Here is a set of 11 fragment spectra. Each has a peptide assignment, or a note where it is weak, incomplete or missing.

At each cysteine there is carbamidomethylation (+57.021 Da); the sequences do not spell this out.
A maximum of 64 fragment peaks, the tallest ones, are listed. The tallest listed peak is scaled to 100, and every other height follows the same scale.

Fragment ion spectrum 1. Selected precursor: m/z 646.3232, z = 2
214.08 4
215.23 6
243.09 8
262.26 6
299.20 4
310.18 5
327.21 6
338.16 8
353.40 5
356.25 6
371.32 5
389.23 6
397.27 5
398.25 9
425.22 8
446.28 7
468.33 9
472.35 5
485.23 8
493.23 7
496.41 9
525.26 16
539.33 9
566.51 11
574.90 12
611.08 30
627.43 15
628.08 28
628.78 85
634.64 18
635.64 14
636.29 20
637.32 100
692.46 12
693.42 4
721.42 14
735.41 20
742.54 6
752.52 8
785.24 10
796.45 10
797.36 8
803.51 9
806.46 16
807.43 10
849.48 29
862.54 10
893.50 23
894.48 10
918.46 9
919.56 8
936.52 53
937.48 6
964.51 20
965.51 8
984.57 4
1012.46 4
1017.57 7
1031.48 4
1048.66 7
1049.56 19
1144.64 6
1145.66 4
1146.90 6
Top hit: no reliable match
Measured neutral mass: 1290.632 Da

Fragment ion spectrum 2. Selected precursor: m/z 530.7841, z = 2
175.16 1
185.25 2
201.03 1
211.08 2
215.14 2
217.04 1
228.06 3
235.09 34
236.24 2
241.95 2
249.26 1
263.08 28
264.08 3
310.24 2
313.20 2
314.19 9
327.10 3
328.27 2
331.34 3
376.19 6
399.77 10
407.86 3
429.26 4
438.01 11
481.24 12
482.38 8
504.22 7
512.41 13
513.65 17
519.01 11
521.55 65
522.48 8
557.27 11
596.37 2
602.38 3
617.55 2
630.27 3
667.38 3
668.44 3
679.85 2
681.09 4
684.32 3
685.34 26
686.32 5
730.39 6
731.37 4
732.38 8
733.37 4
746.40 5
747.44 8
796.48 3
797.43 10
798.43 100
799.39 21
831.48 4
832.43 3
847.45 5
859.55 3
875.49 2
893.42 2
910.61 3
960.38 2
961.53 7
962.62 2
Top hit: VYLQNEYK[Label:2H(4)] [99%]
Mods: a SILAC label on K8
Bonds covered: 5 of 7
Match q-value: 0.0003
Measured neutral mass: 1059.554 Da
Stretches of unproven order: N5-E6, Y7-K8
Peaks accounted for:
175.16 1 ?
185.25 2 ?
201.03 1 ?
211.08 2 ?
215.14 2 ?
217.04 1 ?
228.06 3 ?
235.09 34 a2
236.24 2 ?
241.95 2 ?
249.26 1 ?
263.08 28 b2
264.08 3 ?
310.24 2 ?
313.20 2 ?
314.19 9 y2
327.10 3 ?
328.27 2 ?
331.34 3 ?
376.19 6 b3
399.77 10 y6++
407.86 3 ?
429.26 4 ?
438.01 11 ?
481.24 12 y7++
482.38 8 ?
504.22 7 b4
512.41 13 ?
513.65 17 ?
519.01 11 ?
521.55 65 precursor-H2O++
522.48 8 ?
557.27 11 y4
596.37 2 ?
602.38 3 ?
617.55 2 ?
630.27 3 ?
667.38 3 y5-H2O
668.44 3 ?
679.85 2 ?
681.09 4 ?
684.32 3 ?
685.34 26 y5
686.32 5 y5 iso1
730.39 6 b6-NH3
731.37 4 b6-NH3 iso1
732.38 8 ?
733.37 4 ?
746.40 5 ?
747.44 8 b6
796.48 3 ?
797.43 10 ?
798.43 100 y6
799.39 21 y6 iso1
831.48 4 ?
832.43 3 ?
847.45 5 ?
859.55 3 ?
875.49 2 ?
893.42 2 b7-NH3
910.61 3 ?
960.38 2 ?
961.53 7 y7
962.62 2 y7 iso1

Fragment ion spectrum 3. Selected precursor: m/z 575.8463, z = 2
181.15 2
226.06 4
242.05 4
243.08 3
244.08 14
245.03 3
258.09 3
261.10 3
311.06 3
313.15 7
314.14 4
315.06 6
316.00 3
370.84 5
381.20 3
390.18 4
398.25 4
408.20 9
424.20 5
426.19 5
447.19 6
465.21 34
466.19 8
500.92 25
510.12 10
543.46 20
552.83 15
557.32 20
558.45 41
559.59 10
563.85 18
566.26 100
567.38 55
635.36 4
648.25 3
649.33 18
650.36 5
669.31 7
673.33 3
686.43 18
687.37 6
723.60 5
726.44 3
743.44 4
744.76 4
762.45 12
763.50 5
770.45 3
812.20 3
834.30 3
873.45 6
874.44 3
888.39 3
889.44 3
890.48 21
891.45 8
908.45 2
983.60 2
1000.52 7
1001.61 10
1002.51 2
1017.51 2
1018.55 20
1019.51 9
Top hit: K[Label:2H(4)]QQLAIGPCK[Label:2H(4)] [99%]
Mods: a SILAC label on K1 and a SILAC label on K10
Bonds covered: 8 of 9
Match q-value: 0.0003
Measured neutral mass: 1149.678 Da
Stretches of unproven order: A5-I6
Peaks accounted for:
181.15 2 ?
226.06 4 ?
242.05 4 ?
243.08 3 ?
244.08 14 b2-NH3
245.03 3 ?
258.09 3 ?
261.10 3 b2
311.06 3 y2
313.15 7 ?
314.14 4 ?
315.06 6 ?
316.00 3 ?
370.84 5 ?
381.20 3 ?
390.18 4 y3-H2O
398.25 4 ?
408.20 9 y3
424.20 5 ?
426.19 5 ?
447.19 6 y4-H2O
465.21 34 y4
466.19 8 y4 iso1
500.92 25 b9++
510.12 10 y9++
543.46 20 ?
552.83 15 ?
557.32 20 ?
558.45 41 ?
559.59 10 ?
563.85 18 ?
566.26 100 ?
567.38 55 ?
635.36 4 ?
648.25 3 ?
649.33 18 y6
650.36 5 y6 iso1
669.31 7 b6-NH3
673.33 3 ?
686.43 18 b6
687.37 6 b6 iso1
723.60 5 ?
726.44 3 b7-NH3
743.44 4 b7
744.76 4 ?
762.45 12 y7
763.50 5 y7 iso1
770.45 3 ?
812.20 3 ?
834.30 3 ?
873.45 6 y8-NH3
874.44 3 y8-NH3 iso1
888.39 3 ?
889.44 3 ?
890.48 21 y8
891.45 8 y8 iso1
908.45 2 ?
983.60 2 b9-NH3
1000.52 7 b9
1001.61 10 y9-NH3
1002.51 2 y9-NH3 iso1
1017.51 2 ?
1018.55 20 y9
1019.51 9 y9 iso1

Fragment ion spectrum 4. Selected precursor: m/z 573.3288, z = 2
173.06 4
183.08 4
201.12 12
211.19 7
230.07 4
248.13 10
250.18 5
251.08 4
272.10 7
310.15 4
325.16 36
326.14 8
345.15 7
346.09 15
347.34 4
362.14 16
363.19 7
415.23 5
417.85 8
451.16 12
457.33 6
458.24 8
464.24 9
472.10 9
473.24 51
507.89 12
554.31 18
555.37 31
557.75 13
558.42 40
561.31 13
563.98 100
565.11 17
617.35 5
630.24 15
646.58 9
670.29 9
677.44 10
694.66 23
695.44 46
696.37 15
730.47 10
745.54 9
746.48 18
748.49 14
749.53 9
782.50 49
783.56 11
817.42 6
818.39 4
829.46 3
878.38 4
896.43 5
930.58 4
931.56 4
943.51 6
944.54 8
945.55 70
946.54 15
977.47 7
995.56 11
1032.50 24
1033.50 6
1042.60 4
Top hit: ISYSGQFLVK[Label:2H(4)] [99%]
Mods: a SILAC label on K10
Bonds covered: 6 of 9
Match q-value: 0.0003
Measured neutral mass: 1144.643 Da
Stretches of unproven order: G5-L8
Peaks accounted for:
173.06 4 a2
183.08 4 b2-H2O
201.12 12 b2
211.19 7 ?
230.07 4 ?
248.13 10 ?
250.18 5 y2
251.08 4 ?
272.10 7 ?
310.15 4 ?
325.16 36 ?
326.14 8 ?
345.15 7 ?
346.09 15 b3-H2O
347.34 4 ?
362.14 16 ?
363.19 7 ?
415.23 5 ?
417.85 8 ?
451.16 12 b4
457.33 6 ?
458.24 8 ?
464.24 9 ?
472.10 9 ?
473.24 51 y8++
507.89 12 y9-H2O++
554.31 18 ?
555.37 31 ?
557.75 13 ?
558.42 40 ?
561.31 13 ?
563.98 100 precursor-H2O++
565.11 17 ?
617.35 5 ?
630.24 15 ?
646.58 9 ?
670.29 9 ?
677.44 10 y6-H2O
694.66 23 ?
695.44 46 y6
696.37 15 y6 iso1
730.47 10 ?
745.54 9 ?
746.48 18 ?
748.49 14 ?
749.53 9 ?
782.50 49 y7
783.56 11 y7 iso1
817.42 6 ?
818.39 4 ?
829.46 3 ?
878.38 4 b8-H2O
896.43 5 b8
930.58 4 ?
931.56 4 ?
943.51 6 ?
944.54 8 ?
945.55 70 y8
946.54 15 y8 iso1
977.47 7 b9-H2O
995.56 11 b9
1032.50 24 y9
1033.50 6 y9 iso1
1042.60 4 ?

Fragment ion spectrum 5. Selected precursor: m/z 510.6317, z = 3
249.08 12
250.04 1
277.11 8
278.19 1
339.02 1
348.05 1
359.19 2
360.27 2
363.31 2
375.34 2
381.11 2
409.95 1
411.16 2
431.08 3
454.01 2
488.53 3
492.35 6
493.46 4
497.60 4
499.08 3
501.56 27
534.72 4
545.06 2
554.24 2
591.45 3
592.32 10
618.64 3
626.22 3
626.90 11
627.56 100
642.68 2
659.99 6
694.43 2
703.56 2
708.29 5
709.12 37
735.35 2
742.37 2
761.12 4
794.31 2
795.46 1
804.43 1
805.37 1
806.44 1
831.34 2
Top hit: IYADSLK[Label:2H(4)]PNIPYK[Label:2H(4)] [98%]
Mods: a SILAC label on K7 and a SILAC label on K13
Bonds covered: 3 of 12
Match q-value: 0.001
Measured neutral mass: 1528.873 Da
Stretches of unproven order: D4-K13
Peaks accounted for:
249.08 12 a2
250.04 1 ?
277.11 8 b2
278.19 1 ?
339.02 1 ?
348.05 1 ?
359.19 2 ?
360.27 2 ?
363.31 2 ?
375.34 2 ?
381.11 2 ?
409.95 1 ?
411.16 2 ?
431.08 3 ?
454.01 2 ?
488.53 3 ?
492.35 6 ?
493.46 4 ?
497.60 4 ?
499.08 3 ?
501.56 27 ?
534.72 4 ?
545.06 2 ?
554.24 2 ?
591.45 3 ?
592.32 10 y10++
618.64 3 ?
626.22 3 ?
626.90 11 ?
627.56 100 y11++
642.68 2 ?
659.99 6 ?
694.43 2 ?
703.56 2 ?
708.29 5 ?
709.12 37 y12++
735.35 2 ?
742.37 2 ?
761.12 4 ?
794.31 2 ?
795.46 1 ?
804.43 1 ?
805.37 1 ?
806.44 1 ?
831.34 2 ?

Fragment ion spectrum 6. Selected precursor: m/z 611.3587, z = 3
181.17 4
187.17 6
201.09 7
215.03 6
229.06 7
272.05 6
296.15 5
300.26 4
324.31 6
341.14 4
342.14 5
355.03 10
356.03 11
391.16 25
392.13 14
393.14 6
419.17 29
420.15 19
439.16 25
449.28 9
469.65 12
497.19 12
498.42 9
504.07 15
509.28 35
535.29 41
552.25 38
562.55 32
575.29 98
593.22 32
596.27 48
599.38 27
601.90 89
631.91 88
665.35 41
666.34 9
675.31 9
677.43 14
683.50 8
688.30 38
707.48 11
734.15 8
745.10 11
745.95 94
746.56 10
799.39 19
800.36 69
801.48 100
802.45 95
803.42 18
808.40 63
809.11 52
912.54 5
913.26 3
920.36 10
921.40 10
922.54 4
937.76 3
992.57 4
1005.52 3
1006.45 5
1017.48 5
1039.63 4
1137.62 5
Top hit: EVIDLLK[Label:2H(4)]PDQVEGIQK[Label:2H(4)] [99%]
Mods: a SILAC label on K7 and a SILAC label on K16
Bonds covered: 9 of 15
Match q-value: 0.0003
Measured neutral mass: 1831.054 Da
Stretches of unproven order: E1-V2, D9-Q10, V11-E12, G13-K16
Peaks accounted for:
181.17 4 ?
187.17 6 ?
201.09 7 a2
215.03 6 ?
229.06 7 b2
272.05 6 ?
296.15 5 ?
300.26 4 ?
324.31 6 b3-H2O
341.14 4 ?
342.14 5 b3
355.03 10 ?
356.03 11 ?
391.16 25 ?
392.13 14 ?
393.14 6 ?
419.17 29 ?
420.15 19 ?
439.16 25 b4-H2O
449.28 9 y4
469.65 12 ?
497.19 12 ?
498.42 9 ?
504.07 15 ?
509.28 35 y9++
535.29 41 y14+++
552.25 38 b5-H2O
562.55 32 ?
575.29 98 y10++
593.22 32 ?
596.27 48 ?
599.38 27 ?
601.90 89 ?
631.91 88 y11++
665.35 41 b6-H2O
666.34 9 b6-H2O iso1
675.31 9 ?
677.43 14 y6
683.50 8 b6 or b12-H2O++
688.30 38 y12++
707.48 11 ?
734.15 8 ?
745.10 11 ?
745.95 94 y13++
746.56 10 ?
799.39 19 ?
800.36 69 ?
801.48 100 ?
802.45 95 ?
803.42 18 ?
808.40 63 ?
809.11 52 ?
912.54 5 b8
913.26 3 ?
920.36 10 y8
921.40 10 ?
922.54 4 ?
937.76 3 ?
992.57 4 ?
1005.52 3 ?
1006.45 5 ?
1017.48 5 y9
1039.63 4 ?
1137.62 5 b10-H2O

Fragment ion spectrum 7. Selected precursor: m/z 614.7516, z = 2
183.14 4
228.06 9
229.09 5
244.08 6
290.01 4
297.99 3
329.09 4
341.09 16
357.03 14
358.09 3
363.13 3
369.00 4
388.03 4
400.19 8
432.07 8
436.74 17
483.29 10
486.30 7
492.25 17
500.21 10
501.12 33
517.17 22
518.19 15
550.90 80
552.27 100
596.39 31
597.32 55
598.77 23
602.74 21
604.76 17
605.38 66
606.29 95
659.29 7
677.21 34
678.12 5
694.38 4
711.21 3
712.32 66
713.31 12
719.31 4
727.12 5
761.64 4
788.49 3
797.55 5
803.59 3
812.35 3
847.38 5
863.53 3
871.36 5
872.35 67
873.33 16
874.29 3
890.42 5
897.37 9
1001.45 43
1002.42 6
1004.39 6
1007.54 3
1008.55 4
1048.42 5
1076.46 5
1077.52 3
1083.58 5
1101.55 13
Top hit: GAVECCPNCR[Label:13C(6)] [99%]
Mods: a heavy SILAC label on R10
Bonds covered: 7 of 9
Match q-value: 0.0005
Measured neutral mass: 1227.489 Da
Stretches of unproven order: G1-A2, P7-N8
Peaks accounted for:
183.14 4 ?
228.06 9 b3
229.09 5 ?
244.08 6 ?
290.01 4 ?
297.99 3 ?
329.09 4 a4
341.09 16 y2
357.03 14 b4 or y5++
358.09 3 ?
363.13 3 ?
369.00 4 ?
388.03 4 ?
400.19 8 ?
432.07 8 ?
436.74 17 y6++
483.29 10 ?
486.30 7 ?
492.25 17 y7-H2O++
500.21 10 b5-NH3
501.12 33 y7++
517.17 22 b5
518.19 15 ?
550.90 80 y8++
552.27 100 y4
596.39 31 ?
597.32 55 ?
598.77 23 ?
602.74 21 ?
604.76 17 ?
605.38 66 precursor-H2O++
606.29 95 ?
659.29 7 b6-H2O
677.21 34 b6
678.12 5 b6 iso1
694.38 4 ?
711.21 3 ?
712.32 66 y5
713.31 12 y5 iso1
719.31 4 ?
727.12 5 ?
761.64 4 ?
788.49 3 ?
797.55 5 ?
803.59 3 ?
812.35 3 ?
847.38 5 ?
863.53 3 ?
871.36 5 b8-NH3
872.35 67 y6
873.33 16 y6 iso1
874.29 3 ?
890.42 5 ?
897.37 9 ?
1001.45 43 y7
1002.42 6 y7 iso1
1004.39 6 ?
1007.54 3 ?
1008.55 4 ?
1048.42 5 b9
1076.46 5 ?
1077.52 3 ?
1083.58 5 ?
1101.55 13 ?

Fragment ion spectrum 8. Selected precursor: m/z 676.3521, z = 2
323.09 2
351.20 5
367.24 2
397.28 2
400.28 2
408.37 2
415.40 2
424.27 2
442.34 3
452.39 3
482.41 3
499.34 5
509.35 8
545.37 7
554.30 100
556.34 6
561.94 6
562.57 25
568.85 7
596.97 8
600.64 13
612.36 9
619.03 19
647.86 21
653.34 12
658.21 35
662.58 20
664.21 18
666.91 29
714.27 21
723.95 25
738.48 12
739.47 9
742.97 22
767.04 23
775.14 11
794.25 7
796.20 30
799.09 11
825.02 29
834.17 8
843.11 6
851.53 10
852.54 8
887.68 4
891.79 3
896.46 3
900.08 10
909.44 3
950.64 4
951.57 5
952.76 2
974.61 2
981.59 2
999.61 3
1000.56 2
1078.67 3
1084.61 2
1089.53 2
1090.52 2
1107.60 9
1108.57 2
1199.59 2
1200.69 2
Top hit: MLPTLGGEEGVSR[Label:13C(6)] [99%]
Mods: a heavy SILAC label on R13
Bonds covered: 6 of 12
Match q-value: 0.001
Measured neutral mass: 1350.690 Da
Stretches of unproven order: M1-L2, P3-T4, G6-E8, V11-R13
Peaks accounted for:
323.09 2 ?
351.20 5 ?
367.24 2 y3
397.28 2 ?
400.28 2 ?
408.37 2 ?
415.40 2 ?
424.27 2 y4
442.34 3 ?
452.39 3 ?
482.41 3 ?
499.34 5 ?
509.35 8 ?
545.37 7 ?
554.30 100 y11++
556.34 6 b5
561.94 6 ?
562.57 25 ?
568.85 7 ?
596.97 8 ?
600.64 13 ?
612.36 9 ?
619.03 19 ?
647.86 21 ?
653.34 12 ?
658.21 35 ?
662.58 20 ?
664.21 18 y6-H2O
666.91 29 ?
714.27 21 ?
723.95 25 ?
738.48 12 ?
739.47 9 ?
742.97 22 ?
767.04 23 ?
775.14 11 ?
794.25 7 ?
796.20 30 y8
799.09 11 b8
825.02 29 ?
834.17 8 ?
843.11 6 ?
851.53 10 ?
852.54 8 ?
887.68 4 ?
891.79 3 ?
896.46 3 ?
900.08 10 ?
909.44 3 y9
950.64 4 ?
951.57 5 ?
952.76 2 ?
974.61 2 ?
981.59 2 ?
999.61 3 ?
1000.56 2 ?
1078.67 3 ?
1084.61 2 ?
1089.53 2 ?
1090.52 2 ?
1107.60 9 y11
1108.57 2 y11 iso1
1199.59 2 ?
1200.69 2 ?

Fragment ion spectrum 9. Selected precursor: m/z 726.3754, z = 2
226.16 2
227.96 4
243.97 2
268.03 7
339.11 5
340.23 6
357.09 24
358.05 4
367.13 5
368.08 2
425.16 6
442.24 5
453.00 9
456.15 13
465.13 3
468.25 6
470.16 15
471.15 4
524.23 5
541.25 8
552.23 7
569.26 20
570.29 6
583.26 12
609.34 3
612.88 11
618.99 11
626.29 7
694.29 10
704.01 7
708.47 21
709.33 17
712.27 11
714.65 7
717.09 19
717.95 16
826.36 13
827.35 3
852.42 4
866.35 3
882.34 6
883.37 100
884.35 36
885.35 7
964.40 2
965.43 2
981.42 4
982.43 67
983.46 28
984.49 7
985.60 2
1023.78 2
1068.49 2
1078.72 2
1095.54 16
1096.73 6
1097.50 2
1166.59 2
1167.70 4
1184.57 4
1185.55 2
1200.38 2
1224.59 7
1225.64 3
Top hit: LNEIVGNEDTVSR[Label:13C(6)] [99%]
Mods: a heavy SILAC label on R13
Bonds covered: 10 of 12
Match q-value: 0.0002
Measured neutral mass: 1450.736 Da
Stretches of unproven order: L1-N2, S12-R13
Peaks accounted for:
226.16 2 ?
227.96 4 b2
243.97 2 ?
268.03 7 y2
339.11 5 b3-H2O
340.23 6 b3-NH3
357.09 24 b3
358.05 4 b3 iso1
367.13 5 y3
368.08 2 ?
425.16 6 ?
442.24 5 ?
453.00 9 ?
456.15 13 ?
465.13 3 ?
468.25 6 y4
470.16 15 b4
471.15 4 b4 iso1
524.23 5 ?
541.25 8 a5
552.23 7 b5-NH3
569.26 20 b5
570.29 6 b5 iso1
583.26 12 y5
609.34 3 b6-NH3
612.88 11 y11++
618.99 11 ?
626.29 7 b6
694.29 10 y6-H2O
704.01 7 ?
708.47 21 ?
709.33 17 ?
712.27 11 y6
714.65 7 ?
717.09 19 precursor-H2O++
717.95 16 ?
826.36 13 y7
827.35 3 y7 iso1
852.42 4 b8-NH3
866.35 3 y8-NH3
882.34 6 ?
883.37 100 y8
884.35 36 y8 iso1
885.35 7 ?
964.40 2 y9-H2O
965.43 2 y9-NH3
981.42 4 ?
982.43 67 y9
983.46 28 y9 iso1
984.49 7 ?
985.60 2 ?
1023.78 2 ?
1068.49 2 b10-NH3
1078.72 2 ?
1095.54 16 y10
1096.73 6 y10 iso1
1097.50 2 ?
1166.59 2 b11-H2O
1167.70 4 ?
1184.57 4 b11
1185.55 2 b11 iso1
1200.38 2 ?
1224.59 7 y11
1225.64 3 y11 iso1

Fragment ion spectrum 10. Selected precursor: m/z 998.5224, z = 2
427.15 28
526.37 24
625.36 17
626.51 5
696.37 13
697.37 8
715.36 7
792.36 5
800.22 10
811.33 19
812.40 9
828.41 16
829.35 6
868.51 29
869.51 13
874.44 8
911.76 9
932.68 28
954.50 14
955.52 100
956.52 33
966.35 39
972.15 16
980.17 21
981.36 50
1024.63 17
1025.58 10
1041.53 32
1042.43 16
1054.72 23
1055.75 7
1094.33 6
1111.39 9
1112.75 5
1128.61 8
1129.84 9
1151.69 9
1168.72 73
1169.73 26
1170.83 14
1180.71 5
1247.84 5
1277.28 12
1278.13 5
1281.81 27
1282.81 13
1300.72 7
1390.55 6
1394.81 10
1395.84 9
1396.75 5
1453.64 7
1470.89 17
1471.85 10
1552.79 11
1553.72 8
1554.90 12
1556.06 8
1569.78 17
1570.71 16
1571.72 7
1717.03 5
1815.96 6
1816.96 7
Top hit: NQAQCLINVSGDAVVFVR[Label:13C(6)] [99%]
Mods: a heavy SILAC label on R18
Bonds covered: 13 of 17
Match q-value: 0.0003
Measured neutral mass: 1995.030 Da
Stretches of unproven order: N1-Q4, G11-D12
Peaks accounted for:
427.15 28 y3
526.37 24 y4
625.36 17 y5
626.51 5 y5 iso1
696.37 13 y6
697.37 8 ?
715.36 7 b6
792.36 5 ?
800.22 10 ?
811.33 19 b7-NH3 or y7
812.40 9 ?
828.41 16 b7
829.35 6 b7 iso1
868.51 29 y8
869.51 13 y8 iso1
874.44 8 ?
911.76 9 ?
932.68 28 y17-H2O++
954.50 14 ?
955.52 100 y9
956.52 33 y9 iso1
966.35 39 ?
972.15 16 ?
980.17 21 ?
981.36 50 ?
1024.63 17 b9-NH3
1025.58 10 b9-NH3 iso1
1041.53 32 b9
1042.43 16 b9 iso1
1054.72 23 y10
1055.75 7 y10 iso1
1094.33 6 ?
1111.39 9 b10-NH3
1112.75 5 ?
1128.61 8 b10
1129.84 9 ?
1151.69 9 y11-NH3
1168.72 73 y11
1169.73 26 y11 iso1
1170.83 14 ?
1180.71 5 ?
1247.84 5 ?
1277.28 12 ?
1278.13 5 ?
1281.81 27 y12
1282.81 13 y12 iso1
1300.72 7 b12
1390.55 6 ?
1394.81 10 y13
1395.84 9 y13 iso1
1396.75 5 ?
1453.64 7 b14-NH3
1470.89 17 b14
1471.85 10 b14 iso1
1552.79 11 b15-NH3
1553.72 8 b15-NH3 iso1
1554.90 12 y14
1556.06 8 y14 iso1
1569.78 17 b15
1570.71 16 b15 iso1
1571.72 7 ?
1717.03 5 b16
1815.96 6 b17
1816.96 7 b17 iso1

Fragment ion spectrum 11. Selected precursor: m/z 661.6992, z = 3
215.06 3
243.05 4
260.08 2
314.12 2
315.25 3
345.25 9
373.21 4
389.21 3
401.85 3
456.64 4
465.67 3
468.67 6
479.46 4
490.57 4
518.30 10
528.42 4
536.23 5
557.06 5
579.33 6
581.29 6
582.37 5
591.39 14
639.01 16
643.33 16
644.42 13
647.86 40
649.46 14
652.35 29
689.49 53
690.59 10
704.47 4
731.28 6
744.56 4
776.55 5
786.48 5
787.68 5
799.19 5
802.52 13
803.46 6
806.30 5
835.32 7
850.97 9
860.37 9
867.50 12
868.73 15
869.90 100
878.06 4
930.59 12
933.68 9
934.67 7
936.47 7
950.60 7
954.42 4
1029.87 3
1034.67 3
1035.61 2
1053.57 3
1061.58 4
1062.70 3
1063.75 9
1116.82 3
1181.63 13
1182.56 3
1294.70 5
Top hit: YGGTFQNVSVQLPITLNK[Label:2H(4)] [90%]
Mods: a SILAC label on K18
Bonds covered: 7 of 17
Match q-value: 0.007
Measured neutral mass: 1982.076 Da
Stretches of unproven order: Y1-V8, P13-I14, T15-L16, N17-K18
Peaks accounted for:
215.06 3 ?
243.05 4 ?
260.08 2 b3-H2O
314.12 2 ?
315.25 3 ?
345.25 9 y6++
373.21 4 ?
389.21 3 ?
401.85 3 y7++
456.64 4 ?
465.67 3 ?
468.67 6 ?
479.46 4 y4
490.57 4 ?
518.30 10 b10-H2O++
528.42 4 ?
536.23 5 ?
557.06 5 ?
579.33 6 ?
581.29 6 ?
582.37 5 ?
591.39 14 b11++
639.01 16 b12-H2O++
643.33 16 ?
644.42 13 ?
647.86 40 b12++
649.46 14 ?
652.35 29 ?
689.49 53 y6
690.59 10 y6 iso1
704.47 4 ?
731.28 6 ?
744.56 4 ?
776.55 5 ?
786.48 5 ?
787.68 5 ?
799.19 5 ?
802.52 13 y7
803.46 6 ?
806.30 5 ?
835.32 7 ?
850.97 9 b16-H2O++
860.37 9 b16++
867.50 12 b8
868.73 15 ?
869.90 100 ?
878.06 4 ?
930.59 12 y8
933.68 9 ?
934.67 7 ?
936.47 7 b9-H2O
950.60 7 ?
954.42 4 b9
1029.87 3 ?
1034.67 3 ?
1035.61 2 ?
1053.57 3 b10
1061.58 4 ?
1062.70 3 ?
1063.75 9 ?
1116.82 3 y10
1181.63 13 b11
1182.56 3 b11 iso1
1294.70 5 b12

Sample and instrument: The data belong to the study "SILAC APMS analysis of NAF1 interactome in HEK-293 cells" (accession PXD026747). Species: Homo sapiens. The protein sample was treated with trypsin for digestion. The data come from LTQ Orbitrap Elite. MS2 resolution: low (0.5 m/z tolerance).